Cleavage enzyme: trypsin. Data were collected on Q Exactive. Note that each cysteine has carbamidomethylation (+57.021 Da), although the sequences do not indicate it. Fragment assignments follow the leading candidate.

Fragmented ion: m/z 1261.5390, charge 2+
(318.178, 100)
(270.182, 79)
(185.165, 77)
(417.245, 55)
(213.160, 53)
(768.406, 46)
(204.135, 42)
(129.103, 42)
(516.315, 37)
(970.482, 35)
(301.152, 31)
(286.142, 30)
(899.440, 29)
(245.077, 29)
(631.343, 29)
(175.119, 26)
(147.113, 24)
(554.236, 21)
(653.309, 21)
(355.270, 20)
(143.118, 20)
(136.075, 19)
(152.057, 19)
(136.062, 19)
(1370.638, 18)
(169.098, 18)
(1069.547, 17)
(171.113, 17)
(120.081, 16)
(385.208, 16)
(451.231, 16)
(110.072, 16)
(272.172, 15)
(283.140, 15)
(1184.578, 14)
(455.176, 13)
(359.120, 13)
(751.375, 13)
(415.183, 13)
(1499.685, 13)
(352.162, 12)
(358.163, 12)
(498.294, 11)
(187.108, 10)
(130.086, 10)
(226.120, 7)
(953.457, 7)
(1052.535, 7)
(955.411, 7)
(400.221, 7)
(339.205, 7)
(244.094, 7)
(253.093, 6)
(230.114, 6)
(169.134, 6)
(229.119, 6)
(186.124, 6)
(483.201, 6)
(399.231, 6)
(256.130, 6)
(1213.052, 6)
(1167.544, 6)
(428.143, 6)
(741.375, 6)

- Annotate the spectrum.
  * 147.113 = y1 +K
* 204.135 = y2 +G
* 318.178 = y3 +N
* 417.245 = y4 +V
* 516.315 = y5 +V
* 631.343 = y6 +D
* 768.406 = y7 +H
* 899.440 = y8 +M
* 970.482 = y9 +A
* 1069.547 = y10 +V
* 1184.578 = y11 +D
* 1370.638 = y13 +GE
* 1499.685 = y14 +E
* 213.160 = b2 +LV
* 270.182 = b3 +G
* 498.294 = b5 +LD
* 741.375 = b7 +EN
* 129.103 = y1-H2O
* 130.086 = y1-NH3
* 186.124 = y2-H2O
* 187.108 = y2-NH3
* 301.152 = y3-NH3
* 400.221 = y4-NH3
* 751.375 = y7-NH3
* 953.457 = y9-NH3
* 1167.544 = y11-NH3
* 185.165 = a2
* 143.118 = internal GL-CO
* 171.113 = internal GL
* 229.119 = internal LD
* 244.094 = internal EN
* 245.077 = internal DE
* 253.093 = internal HD
* 286.142 = internal GLD
* 352.162 = internal HDV
* 358.163 = internal LDE
* 359.120 = internal DEN
* 385.208 = internal VGLD
* 415.183 = internal GLDE
* 451.231 = internal HDVV
* 483.201 = internal MHDV
* 110.072 = imm(H)

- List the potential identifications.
  - LVGLDENS[Phospho]DEGEDVAMHDVVNGK (99%)

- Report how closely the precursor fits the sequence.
  The computed m/z is 1261.5413; the error is therefore -1.8 ppm.

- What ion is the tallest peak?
  The ion y3 gives the peak at m/z 318.178; it corresponds to the last 3 residues (NGK), charge 1+.

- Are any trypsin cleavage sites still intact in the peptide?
  No.

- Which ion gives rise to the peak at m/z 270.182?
  Peak m/z 270.182 -> b3: the first 3 residues (LVG), charge 1+.